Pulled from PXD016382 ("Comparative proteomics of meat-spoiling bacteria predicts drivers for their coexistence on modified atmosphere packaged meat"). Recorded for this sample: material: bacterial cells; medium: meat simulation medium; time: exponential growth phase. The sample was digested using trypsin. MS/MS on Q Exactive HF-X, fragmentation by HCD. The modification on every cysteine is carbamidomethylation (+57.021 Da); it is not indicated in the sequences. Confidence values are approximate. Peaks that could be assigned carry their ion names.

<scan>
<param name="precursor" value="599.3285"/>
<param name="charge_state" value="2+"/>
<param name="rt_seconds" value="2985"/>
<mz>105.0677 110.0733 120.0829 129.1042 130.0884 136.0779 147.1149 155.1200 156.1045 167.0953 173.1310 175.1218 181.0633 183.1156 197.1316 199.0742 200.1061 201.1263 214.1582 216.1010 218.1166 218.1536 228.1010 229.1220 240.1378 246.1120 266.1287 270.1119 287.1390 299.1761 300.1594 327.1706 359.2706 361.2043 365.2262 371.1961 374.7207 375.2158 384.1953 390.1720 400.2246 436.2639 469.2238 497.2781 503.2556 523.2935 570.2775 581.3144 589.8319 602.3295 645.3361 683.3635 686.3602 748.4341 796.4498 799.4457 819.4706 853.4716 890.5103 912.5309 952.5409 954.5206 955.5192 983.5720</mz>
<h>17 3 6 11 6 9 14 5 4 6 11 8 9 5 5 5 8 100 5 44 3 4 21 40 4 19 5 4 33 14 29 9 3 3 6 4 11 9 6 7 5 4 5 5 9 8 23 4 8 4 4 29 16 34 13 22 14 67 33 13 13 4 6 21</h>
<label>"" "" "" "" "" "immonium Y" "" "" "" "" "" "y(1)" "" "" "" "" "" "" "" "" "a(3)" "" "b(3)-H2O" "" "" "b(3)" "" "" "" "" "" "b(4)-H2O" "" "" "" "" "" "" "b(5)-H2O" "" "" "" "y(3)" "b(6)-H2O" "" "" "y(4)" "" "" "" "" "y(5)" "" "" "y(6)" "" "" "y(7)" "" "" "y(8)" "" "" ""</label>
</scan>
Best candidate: SGTVGLITYMR
How sure: confident
Mods: none
Intensity explained: 26%
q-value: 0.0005
Source protein: DNA topoisomerase 1 (topA, A0A1D2KVS2)
Observed mass: 1196.642 Da
Probable second peptide in the scan: SQAILYSAFAK (2+, m/z 599.84): y(1) 147.11, b(2) 216.10, y(2) 218.15, b(3) 287.14, y(3) 365.23, b(4) 400.22, y(4) 436.26, y(5) 523.29, y(6) 686.36, y(7) 799.45, y(8) 912.53, y(9) 983.57